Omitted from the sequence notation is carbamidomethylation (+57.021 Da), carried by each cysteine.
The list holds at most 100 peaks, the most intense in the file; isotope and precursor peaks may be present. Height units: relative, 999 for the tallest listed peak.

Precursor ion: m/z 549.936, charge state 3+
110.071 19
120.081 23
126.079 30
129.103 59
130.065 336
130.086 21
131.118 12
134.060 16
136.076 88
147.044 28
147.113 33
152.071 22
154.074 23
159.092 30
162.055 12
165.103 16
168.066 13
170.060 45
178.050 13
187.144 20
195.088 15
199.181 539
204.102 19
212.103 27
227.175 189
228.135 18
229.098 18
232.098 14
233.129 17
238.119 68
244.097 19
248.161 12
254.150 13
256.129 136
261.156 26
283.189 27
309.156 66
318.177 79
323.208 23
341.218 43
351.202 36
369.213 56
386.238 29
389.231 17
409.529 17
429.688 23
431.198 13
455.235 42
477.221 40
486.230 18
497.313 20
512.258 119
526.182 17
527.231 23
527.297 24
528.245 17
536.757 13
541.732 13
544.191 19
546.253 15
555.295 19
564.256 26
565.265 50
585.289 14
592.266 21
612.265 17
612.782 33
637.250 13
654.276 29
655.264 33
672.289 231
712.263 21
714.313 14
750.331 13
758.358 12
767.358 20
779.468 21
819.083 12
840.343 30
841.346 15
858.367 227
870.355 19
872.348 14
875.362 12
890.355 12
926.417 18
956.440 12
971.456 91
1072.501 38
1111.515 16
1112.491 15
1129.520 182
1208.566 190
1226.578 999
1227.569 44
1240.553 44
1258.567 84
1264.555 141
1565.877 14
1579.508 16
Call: unknown
Neutral mass: 1646.786 Da

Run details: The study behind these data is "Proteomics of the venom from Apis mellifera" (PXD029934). The sample is from Apis mellifera. Recorded for this sample: material: crude venom. Protease for the digest: trypsin. Data were collected on Q Exactive HF-X.